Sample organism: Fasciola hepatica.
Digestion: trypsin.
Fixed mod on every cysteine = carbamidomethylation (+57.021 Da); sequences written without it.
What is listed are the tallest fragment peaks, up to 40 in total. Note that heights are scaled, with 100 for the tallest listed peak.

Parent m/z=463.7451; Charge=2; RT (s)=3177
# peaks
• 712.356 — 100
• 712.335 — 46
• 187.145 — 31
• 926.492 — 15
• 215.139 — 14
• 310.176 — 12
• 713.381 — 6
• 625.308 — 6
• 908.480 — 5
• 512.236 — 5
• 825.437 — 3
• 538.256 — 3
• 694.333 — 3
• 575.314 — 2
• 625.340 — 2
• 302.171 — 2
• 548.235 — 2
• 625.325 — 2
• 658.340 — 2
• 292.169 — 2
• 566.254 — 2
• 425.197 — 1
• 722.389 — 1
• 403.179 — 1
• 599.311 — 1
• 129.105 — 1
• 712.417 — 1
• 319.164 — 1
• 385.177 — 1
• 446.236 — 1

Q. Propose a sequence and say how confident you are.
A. TISLSDYK (prob. 99%)

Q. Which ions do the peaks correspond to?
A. {"a2+": 187.145, "b2+": 215.139, "b3+": 302.171, "y2+": 310.176, "y3+": 425.197, "y4+": 512.236, "b6-H2O+": 599.311, "y5+": 625.325, "y6-H2O+": 694.333, "y6+": 712.356, "y7+": 825.437}

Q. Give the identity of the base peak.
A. The signal at m/z 712.356 corresponds to y6+, namely the last 6 residues (SLSDYK), charge 1+.

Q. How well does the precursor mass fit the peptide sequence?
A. The deviation from the calculated m/z of 463.7451 is 0.0 ppm.

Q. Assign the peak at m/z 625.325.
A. The signal at m/z 625.325 corresponds to y5+, namely the last 5 residues (LSDYK), charge 1+.